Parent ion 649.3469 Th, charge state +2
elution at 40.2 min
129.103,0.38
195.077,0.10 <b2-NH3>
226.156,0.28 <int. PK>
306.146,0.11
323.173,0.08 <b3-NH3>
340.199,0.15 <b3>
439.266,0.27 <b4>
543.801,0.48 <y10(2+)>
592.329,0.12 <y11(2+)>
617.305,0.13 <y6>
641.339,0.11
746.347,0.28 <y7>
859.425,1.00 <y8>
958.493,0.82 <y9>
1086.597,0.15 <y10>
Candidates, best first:
  NPKVIENAEGAR - 99%
Molecular formula: C54H92N18O19
Intensity explained: 87%
Bonds covered: 6 of 11
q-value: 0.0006

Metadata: Origin (species): Arabidopsis thaliana. Conditions of this sample: material: purified mitochondria from flowers; dose: 100 mM KCl. Enzyme used for proteolysis: trypsin. Mass spectrometer: Q Exactive.